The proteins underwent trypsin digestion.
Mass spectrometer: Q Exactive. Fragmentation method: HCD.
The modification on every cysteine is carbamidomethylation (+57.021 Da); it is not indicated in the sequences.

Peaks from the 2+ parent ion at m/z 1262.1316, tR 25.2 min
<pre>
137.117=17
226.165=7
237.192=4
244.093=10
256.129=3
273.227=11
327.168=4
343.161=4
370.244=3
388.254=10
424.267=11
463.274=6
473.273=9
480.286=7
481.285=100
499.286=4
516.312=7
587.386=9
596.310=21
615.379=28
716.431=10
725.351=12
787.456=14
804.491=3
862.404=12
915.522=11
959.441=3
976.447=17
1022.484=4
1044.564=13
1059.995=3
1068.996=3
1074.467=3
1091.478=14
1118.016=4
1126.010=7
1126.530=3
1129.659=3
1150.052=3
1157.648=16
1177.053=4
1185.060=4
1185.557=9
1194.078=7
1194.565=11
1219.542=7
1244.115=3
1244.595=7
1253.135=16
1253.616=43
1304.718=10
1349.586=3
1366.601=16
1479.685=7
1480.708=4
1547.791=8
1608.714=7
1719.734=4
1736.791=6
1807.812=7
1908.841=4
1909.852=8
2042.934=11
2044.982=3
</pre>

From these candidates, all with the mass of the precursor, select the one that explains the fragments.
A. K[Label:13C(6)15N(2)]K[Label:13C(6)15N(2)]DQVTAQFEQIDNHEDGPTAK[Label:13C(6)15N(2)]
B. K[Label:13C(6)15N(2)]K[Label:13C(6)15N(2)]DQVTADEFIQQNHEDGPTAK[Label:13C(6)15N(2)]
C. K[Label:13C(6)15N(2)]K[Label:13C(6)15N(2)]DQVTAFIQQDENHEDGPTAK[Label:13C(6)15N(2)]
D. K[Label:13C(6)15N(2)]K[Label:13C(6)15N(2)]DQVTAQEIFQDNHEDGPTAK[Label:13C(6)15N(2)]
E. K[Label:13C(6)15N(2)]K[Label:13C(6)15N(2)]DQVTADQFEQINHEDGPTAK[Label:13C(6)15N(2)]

D
Matches among the b and y ions: 22 for A, 19 for B, 19 for C, 28 for D and 19 for E.

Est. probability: 99%
Annotated peaks: y(2) = 226.165, y(4) = 424.267, y(5) = 481.285, y(6) = 596.310, y(7) = 725.351, y(8) = 862.404, y(9) = 976.447, y(10) = 1091.478, y(11) = 1219.542, y(12) = 1366.601, y(13) = 1479.685, y(14) = 1608.714, y(15) = 1736.791, y(16) = 1807.812, y(20)^2+ = 1126.010, y(21)^2+ = 1194.078, b(2) = 273.227, b(3) = 388.254, b(4) = 516.312, b(5) = 615.379, b(6) = 716.431, b(7) = 787.456, b(8) = 915.522, b(9) = 1044.564, b(10) = 1157.648, b(11) = 1304.718, b(13) = 1547.791, b(21)^2+ = 1185.060, y(1)-H2O = 137.117, y(5)-H2O = 463.274, y(9)-NH3 = 959.441, y(10)-NH3 = 1074.467, y(12)-NH3 = 1349.586, y(19)-NH3^2+ = 1059.995, y(21)-NH3^2+ = 1185.557, b(3)-H2O = 370.244, b(4)-NH3 = 499.286, a(5) = 587.386, a(10) = 1129.659, precursor-H2O^2+ = 1253.135, precursor-NH3^2+ = 1253.616, int DQ = 244.093, int GPT = 256.129, int GPTA = 327.168, int DQV = 343.161